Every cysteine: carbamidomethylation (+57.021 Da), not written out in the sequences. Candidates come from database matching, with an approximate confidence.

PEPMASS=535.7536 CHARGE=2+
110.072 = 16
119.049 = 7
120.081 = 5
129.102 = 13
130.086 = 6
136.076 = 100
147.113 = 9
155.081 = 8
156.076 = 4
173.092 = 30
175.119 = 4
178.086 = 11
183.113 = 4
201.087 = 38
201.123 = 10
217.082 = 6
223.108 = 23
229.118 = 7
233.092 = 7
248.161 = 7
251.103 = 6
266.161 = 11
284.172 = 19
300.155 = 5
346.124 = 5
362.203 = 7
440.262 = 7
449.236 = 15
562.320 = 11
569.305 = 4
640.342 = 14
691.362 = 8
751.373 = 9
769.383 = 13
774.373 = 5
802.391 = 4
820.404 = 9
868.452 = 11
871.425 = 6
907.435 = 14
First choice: YSEELSNTK - 0.99
Elemental formula: C45H71N11O19
Neutral mass: 1069.493 Da
Identified fragments: 136.076 Imm-Y, 223.108 a2, 449.236 y4, 907.435 y8, 129.102 y1-H2O, 562.320 y5, 201.123 internal LS, 147.113 y1, 820.404 y7, 691.362 y6, 362.203 y3, 248.161 y2, 233.092 b2-H2O, 251.103 b2, 130.086 y1-NH3, 217.082 internal SE, 346.124 internal SEE, 802.391 y7-H2O, 183.113 internal LS-H2O

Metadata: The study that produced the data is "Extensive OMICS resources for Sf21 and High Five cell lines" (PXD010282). The study covers Spodoptera frugiperda and Trichoplusia ni. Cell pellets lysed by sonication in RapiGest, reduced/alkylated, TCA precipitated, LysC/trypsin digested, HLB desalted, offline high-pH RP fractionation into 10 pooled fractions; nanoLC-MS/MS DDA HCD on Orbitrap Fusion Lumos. Sample details: strain: Sf21; material: cells; extract: tryptic peptides, high pH reversed-phase prefractionated; method: MaxQuant Andromeda peak list, HCD FTMS. Enzyme used for proteolysis: trypsin. Charge deconvolution was applied to those fragments whose charge was readable.